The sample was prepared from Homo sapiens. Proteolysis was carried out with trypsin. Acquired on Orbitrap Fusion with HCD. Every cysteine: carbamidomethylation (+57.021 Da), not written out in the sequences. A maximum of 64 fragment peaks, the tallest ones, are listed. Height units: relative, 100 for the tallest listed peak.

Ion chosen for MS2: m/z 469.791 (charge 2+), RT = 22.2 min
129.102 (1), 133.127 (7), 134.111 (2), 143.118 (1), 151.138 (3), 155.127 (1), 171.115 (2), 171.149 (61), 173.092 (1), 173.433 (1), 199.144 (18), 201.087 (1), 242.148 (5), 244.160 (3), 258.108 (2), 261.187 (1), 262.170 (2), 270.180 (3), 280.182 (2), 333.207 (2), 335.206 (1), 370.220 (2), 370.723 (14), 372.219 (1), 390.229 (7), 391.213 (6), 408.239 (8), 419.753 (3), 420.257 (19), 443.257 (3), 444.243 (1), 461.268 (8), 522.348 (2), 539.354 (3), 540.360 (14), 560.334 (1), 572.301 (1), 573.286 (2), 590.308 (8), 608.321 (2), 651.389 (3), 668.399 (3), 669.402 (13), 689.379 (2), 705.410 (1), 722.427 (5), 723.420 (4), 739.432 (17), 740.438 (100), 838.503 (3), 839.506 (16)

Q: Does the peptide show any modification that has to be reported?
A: The answer is yes: a SILAC label on K5 and a SILAC label on K8.

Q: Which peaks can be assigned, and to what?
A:
ion	m/z
y1 +K(+4)	151.14
y2 +E	280.18
y3 +Q	408.24
y4 +K(+4)	540.36
y5 +E	669.40
y5++	335.21
y6 +A	740.44
y6++	370.72
y7 +V	839.51
y7++	420.26
b2 +VV	199.14
b3 +A	270.18
y1-H2O	133.13
y1-NH3	134.11
y2-H2O	262.17
y3-H2O	390.23
y3-NH3	391.21
y4-H2O	522.35
y5-H2O	651.39
y6-H2O	722.43
a2	171.15
int(AE-CO)	173.09
int(AE)	201.09
int(QE)	258.11
int(K(+4)Q)	261.19
int(AEK(+4))	333.21
int(AEK(+4)Q)	461.27

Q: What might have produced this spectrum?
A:
1. VVAEK(+4)QEK(+4)	99%

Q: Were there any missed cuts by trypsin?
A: No missed cleavages.

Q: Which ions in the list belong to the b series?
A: b2 and b3.

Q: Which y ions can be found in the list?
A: y1, y2, y3, y4, y5, y6 and y7.